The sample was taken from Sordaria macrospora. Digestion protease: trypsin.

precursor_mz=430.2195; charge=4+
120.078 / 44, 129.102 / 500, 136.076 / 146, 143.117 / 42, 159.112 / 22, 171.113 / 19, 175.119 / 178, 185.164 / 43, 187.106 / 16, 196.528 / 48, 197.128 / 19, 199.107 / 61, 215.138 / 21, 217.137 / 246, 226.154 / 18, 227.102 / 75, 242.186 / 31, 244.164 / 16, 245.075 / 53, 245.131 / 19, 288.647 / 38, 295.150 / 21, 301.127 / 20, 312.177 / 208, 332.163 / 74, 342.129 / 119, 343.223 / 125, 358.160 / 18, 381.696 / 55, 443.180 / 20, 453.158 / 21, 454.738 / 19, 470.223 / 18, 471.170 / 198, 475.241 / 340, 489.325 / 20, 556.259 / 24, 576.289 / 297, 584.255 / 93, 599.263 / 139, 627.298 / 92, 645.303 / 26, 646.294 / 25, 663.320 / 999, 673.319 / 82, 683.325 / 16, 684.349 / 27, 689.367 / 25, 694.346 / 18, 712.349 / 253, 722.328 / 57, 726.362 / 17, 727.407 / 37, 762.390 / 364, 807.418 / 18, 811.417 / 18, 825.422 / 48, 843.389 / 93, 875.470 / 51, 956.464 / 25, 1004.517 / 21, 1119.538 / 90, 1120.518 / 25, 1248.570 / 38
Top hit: MIKPEDEIVSTYHR (0.99)
Monoisotopic mass: 1716.8505 Da
Intensity explained: 71%
Bond coverage: 12 of 13
Protein match: Amine oxidase domain-containing protein (SMACR_02507, A0A8S8ZV60)
Position in protein: 398-411
Protein's organism: Sordaria macrospora
Specificity: one end was not made by the enzyme
Order not shown by the fragments: M1-I2
Peak identities:
120.078 / 44 ?, 129.102 / 500 ?, 136.076 / 146 Y immonium, 143.117 / 42 ?, 159.112 / 22 internal VS-CO, 171.113 / 19 ?, 175.119 / 178 y1+, 185.164 / 43 ?, 187.106 / 16 internal VS, 196.528 / 48 ?, 197.128 / 19 ?, 199.107 / 61 internal PE-CO, 215.138 / 21 ?, 217.137 / 246 a2+, 226.154 / 18 internal KP, 227.102 / 75 internal PE, 242.186 / 31 internal IK, 244.164 / 16 ?, 245.075 / 53 internal ED, 245.131 / 19 b2+, 288.647 / 38 y4++, 295.150 / 21 y2-NH3+, 301.127 / 20 internal YH, 312.177 / 208 y2+, 332.163 / 74 y5++, 342.129 / 119 internal PED, 343.223 / 125 ?, 358.160 / 18 internal DEI, 381.696 / 55 y6++, 443.180 / 20 ?, 453.158 / 21 ?, 454.738 / 19 ?, 470.223 / 18 b8-NH3++, 471.170 / 198 internal PEDE, 475.241 / 340 y3+, 489.325 / 20 ?, 556.259 / 24 ?, 576.289 / 297 y4+, 584.255 / 93 internal PEDEI, 599.263 / 139 ?, 627.298 / 92 ?, 645.303 / 26 y5-H2O+, 646.294 / 25 y5-NH3+, 663.320 / 999 y5+, 673.319 / 82 y11++, 683.325 / 16 internal PEDEIV, 684.349 / 27 ?, 689.367 / 25 ?, 694.346 / 18 ?, 712.349 / 253 ?, 722.328 / 57 ?, 726.362 / 17 ?, 727.407 / 37 ?, 762.390 / 364 y6+, 807.418 / 18 ?, 811.417 / 18 ?, 825.422 / 48 ?, 843.389 / 93 b7+, 875.470 / 51 y7+, 956.464 / 25 b8+, 1004.517 / 21 y8+, 1119.538 / 90 y9+, 1120.518 / 25 ?, 1248.570 / 38 y10+